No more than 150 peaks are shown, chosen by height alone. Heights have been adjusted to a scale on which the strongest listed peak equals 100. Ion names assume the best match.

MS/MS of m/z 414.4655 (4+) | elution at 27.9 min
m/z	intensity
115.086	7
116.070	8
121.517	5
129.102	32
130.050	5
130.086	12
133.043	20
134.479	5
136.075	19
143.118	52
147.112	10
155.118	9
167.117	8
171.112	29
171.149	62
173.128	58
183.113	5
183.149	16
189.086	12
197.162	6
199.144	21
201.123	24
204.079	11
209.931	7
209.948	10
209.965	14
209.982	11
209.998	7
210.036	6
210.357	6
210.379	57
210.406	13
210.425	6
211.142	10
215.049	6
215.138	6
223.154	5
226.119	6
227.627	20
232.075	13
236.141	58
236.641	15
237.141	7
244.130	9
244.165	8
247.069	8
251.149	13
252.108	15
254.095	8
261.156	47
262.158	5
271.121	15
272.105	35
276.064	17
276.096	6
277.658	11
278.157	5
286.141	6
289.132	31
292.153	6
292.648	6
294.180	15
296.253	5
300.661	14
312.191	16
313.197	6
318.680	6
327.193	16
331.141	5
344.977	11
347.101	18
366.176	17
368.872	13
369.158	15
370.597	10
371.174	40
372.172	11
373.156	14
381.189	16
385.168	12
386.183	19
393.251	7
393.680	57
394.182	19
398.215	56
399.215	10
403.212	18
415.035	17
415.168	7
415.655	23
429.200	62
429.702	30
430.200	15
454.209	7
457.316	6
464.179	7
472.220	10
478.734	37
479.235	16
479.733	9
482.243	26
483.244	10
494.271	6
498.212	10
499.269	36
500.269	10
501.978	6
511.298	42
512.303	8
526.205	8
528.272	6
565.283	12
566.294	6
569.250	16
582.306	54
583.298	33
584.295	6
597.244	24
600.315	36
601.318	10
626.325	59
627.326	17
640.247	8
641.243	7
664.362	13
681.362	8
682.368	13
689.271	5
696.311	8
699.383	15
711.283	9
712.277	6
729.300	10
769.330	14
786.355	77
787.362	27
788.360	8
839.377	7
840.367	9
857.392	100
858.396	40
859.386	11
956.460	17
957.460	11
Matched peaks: {"147.112": "y1 +K", "261.156": "y2 +N", "398.215": "y3 +H", "511.298": "y4 +L", "626.325": "y5 +D", "786.355": "y6 +C[Carbamidomethyl]", "393.680": "y6^2+", "857.392": "y7 +A", "429.200": "y7^2+", "956.460": "y8 +V", "478.734": "y8^2+", "528.272": "y9^2+ +V", "289.132": "b2 +KC[Carbamidomethyl]", "386.183": "b3 +P", "499.269": "b4 +I", "600.315": "b5 +T", "300.661": "b5^2+", "699.383": "b6 +V", "129.102": "y1-H2O", "130.086": "y1-NH3", "244.130": "y2-NH3", "381.189": "y3-NH3", "494.271": "y4-NH3", "769.330": "y6-NH3", "385.168": "y6-NH3^2+", "839.377": "y7-H2O", "840.367": "y7-NH3", "271.121": "b2-H2O", "272.105": "b2-NH3", "369.158": "b3-NH3", "482.243": "b4-NH3", "582.306": "b5-H2O", "143.118": "int VA-CO", "171.112": "int VA", "171.149": "int VV-CO", "173.128": "int TV-CO", "183.113": "int TV-H2O", "183.149": "int PI-CO", "199.144": "int VV", "201.123": "int TV", "204.079": "int AC[Carbamidomethyl]-CO", "211.142": "int PI", "215.138": "int IT", "223.154": "int LH-CO", "232.075": "int AC[Carbamidomethyl]", "251.149": "int LH", "252.108": "int HN", "276.064": "int C[Carbamidomethyl]D", "294.180": "int PIT-H2O", "312.191": "int PIT", "331.141": "int VAC[Carbamidomethyl]", "347.101": "int AC[Carbamidomethyl]D", "366.176": "int DLH", "371.174": "int C[Carbamidomethyl]PI", "472.220": "int C[Carbamidomethyl]PIT", "526.205": "int C[Carbamidomethyl]DLH", "133.043": "imm C(cam)", "262.158": "y2 13C", "313.197": "int PIT 13C", "394.182": "y6^2+ 13C", "399.215": "y3 13C", "429.702": "y7^2+ 13C", "430.200": "y7^2+ 13C2", "479.235": "y8^2+ 13C", "479.733": "y8^2+ 13C2", "483.244": "b4-NH3 13C", "500.269": "b4 13C", "512.303": "y4 13C", "601.318": "b5 13C", "627.326": "y5 13C", "787.362": "y6 13C", "788.360": "y6 13C2", "858.396": "y7 13C", "957.460": "y8 13C"}
Call: KC[Carbamidomethyl]PITVVAC[Carbamidomethyl]DLHNK
Probability correct: 99%
Molecular formula: C70H119N21O21S2 | Cleavages seen: 12 of 13 | From protein: Cathepsin D (ctsD, O76856) | Location: 93-106 | Protein's organism: Dictyostelium discoideum

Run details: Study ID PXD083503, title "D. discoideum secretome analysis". Species of origin: Dictyostelium discoideum. The sample: material: culture supernatant (secretome); treatment: starvation; time: 6 h; medium: phosphate buffer-sorbitol with 100 µM CaCl2. Digested with trypsin. Analysis was carried out on Q Exactive.